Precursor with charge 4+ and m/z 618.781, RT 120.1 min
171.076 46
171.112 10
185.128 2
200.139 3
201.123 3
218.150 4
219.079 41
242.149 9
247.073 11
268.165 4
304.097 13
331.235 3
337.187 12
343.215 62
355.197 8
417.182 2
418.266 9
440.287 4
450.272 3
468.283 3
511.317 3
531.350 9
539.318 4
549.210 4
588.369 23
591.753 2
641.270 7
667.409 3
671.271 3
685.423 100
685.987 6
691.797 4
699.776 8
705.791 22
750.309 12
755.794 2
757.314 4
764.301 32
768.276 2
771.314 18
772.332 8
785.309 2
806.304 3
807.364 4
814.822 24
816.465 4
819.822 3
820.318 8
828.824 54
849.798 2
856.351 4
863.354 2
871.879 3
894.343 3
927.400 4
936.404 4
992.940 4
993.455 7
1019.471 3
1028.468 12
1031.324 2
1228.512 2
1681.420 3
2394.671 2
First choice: DMGIALEEAELMGEEMPGLSLAK with a calcium ion in place of two protons (+37.947 Da) (unlocalised) [0.90]
Marked peaks:
171.076 46 ?
171.112 10 int. GI
185.128 2 int. IA
200.139 3 y(2)-H2O
201.123 3 y(2)-NH3
218.150 4 y(2)
219.079 41 a(2)
242.149 9 int. GIA
247.073 11 b(2)
268.165 4 int. PGL
304.097 13 b(3)
331.235 3 y(3)
337.187 12 ?
343.215 62 y(7)++
355.197 8 int. PGLS
417.182 2 b(4)
418.266 9 y(4)
440.287 4 ?
450.272 3 ?
468.283 3 int. PGLSL
511.317 3 ?
531.350 9 y(5)
539.318 4 int. PGLSLA
549.210 4 ?
588.369 23 y(6)
591.753 2 ?
641.270 7 ?
667.409 3 y(7)-H2O
671.271 3 ?
685.423 100 y(7)
685.987 6 ?
691.797 4 ?
699.776 8 ?
705.791 22 ?
750.309 12 ?
755.794 2 ?
757.314 4 ?
764.301 32 ?
768.276 2 ?
771.314 18 ?
772.332 8 ?
785.309 2 ?
806.304 3 ?
807.364 4 y(15)++
814.822 24 ?
816.465 4 y(8)
819.822 3 ?
820.318 8 ?
828.824 54 ?
849.798 2 ?
856.351 4 ?
863.354 2 ?
871.879 3 y(16)++
894.343 3 ?
927.400 4 y(17)-H2O++
936.404 4 y(17)++
992.940 4 y(18)++
993.455 7 ?
1019.471 3 y(19)-H2O++
1028.468 12 y(19)++
1031.324 2 ?
1228.512 2 ?
1681.420 3 ?
2394.671 2 ?

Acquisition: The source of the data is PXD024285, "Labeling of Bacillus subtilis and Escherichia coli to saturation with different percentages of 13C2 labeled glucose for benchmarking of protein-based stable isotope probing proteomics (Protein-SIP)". The study's record names Escherichia coli and Bacillus subtilis subsp. subtilis 6051-HGW. Recorded for this sample: strain: ATCC 6051; material: cells; medium: Bacillus minimal medium with glucose; treatment: glucose-2-13C labeling; dose: 0% 13C2 glucose (natural abundance). enzyme=trypsin. Spectra were recorded on Q Exactive Plus using HCD fragmentation.